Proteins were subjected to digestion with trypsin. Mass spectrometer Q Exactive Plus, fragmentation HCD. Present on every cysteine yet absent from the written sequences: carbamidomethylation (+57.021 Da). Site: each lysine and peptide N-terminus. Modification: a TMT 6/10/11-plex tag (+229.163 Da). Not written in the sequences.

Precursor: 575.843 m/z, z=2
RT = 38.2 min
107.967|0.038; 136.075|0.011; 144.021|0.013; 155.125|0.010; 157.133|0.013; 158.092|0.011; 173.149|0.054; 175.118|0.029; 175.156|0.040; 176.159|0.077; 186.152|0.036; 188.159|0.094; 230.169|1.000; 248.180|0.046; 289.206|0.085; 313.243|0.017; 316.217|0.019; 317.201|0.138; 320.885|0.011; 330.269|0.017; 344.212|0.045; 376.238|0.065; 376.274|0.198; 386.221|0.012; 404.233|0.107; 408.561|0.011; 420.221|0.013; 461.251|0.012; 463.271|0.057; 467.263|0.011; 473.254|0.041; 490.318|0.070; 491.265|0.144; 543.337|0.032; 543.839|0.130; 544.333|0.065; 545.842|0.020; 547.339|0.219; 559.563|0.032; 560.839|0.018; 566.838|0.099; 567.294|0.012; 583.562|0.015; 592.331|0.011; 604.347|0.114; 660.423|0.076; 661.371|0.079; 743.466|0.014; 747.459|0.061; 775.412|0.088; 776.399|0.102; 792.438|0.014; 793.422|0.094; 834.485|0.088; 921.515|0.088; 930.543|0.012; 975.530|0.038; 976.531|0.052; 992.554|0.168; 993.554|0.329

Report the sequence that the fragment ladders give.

A neutral mass of 1149.671 Da follows from the precursor at m/z 575.843 with charge 2+.

Here is the y series, read from the C-terminus and starting from water plus a proton (19.018):
y1 376.274: +357.256 = K(+229.16)
y2 490.318: +114.044 = N
y3 547.339: +57.021 = G
y4 660.423: +113.084 = L/I
y5 747.459: +87.036 = S
y6 834.485: +87.026 = S
From the final y ion to the whole peptide (MH+): 316.19 = S with the terminal +229.16

Start at 1.007 (a proton) and follow the b series from the N-terminus:
b1 317.201: +316.194 = S with the terminal +229.16
b2 404.233: +87.032 = S
b3 491.265: +87.032 = S
b4 604.347: +113.082 = L/I
b5 661.371: +57.024 = G
b6 775.412: +114.041 = N
Last b ion to MH+ minus water: 357.26 = K(+229.16)

The sequence assigned to this spectrum is SSSLGNK, and its computed mass is 1149.676 Da. The mass differences alone cannot distinguish L from I.

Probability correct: 99%
Fragment annotation: 230.169 [intact tag] | 289.206 [a_1] | 317.201 [b_1] | 376.238 [a_2] | 376.274 [y_1] | 386.221 [b_2-H2O] | 404.233 [b_2] | 463.271 [a_3] | 473.254 [b_3-H2O] | 490.318 [y_2] | 491.265 [b_3] | 547.339 [y_3] | 566.838 [parent-H2O++] | 604.347 [b_4] | 660.423 [y_4] | 661.371 [b_5] | 747.459 [y_5] | 775.412 [b_6] | 834.485 [y_6]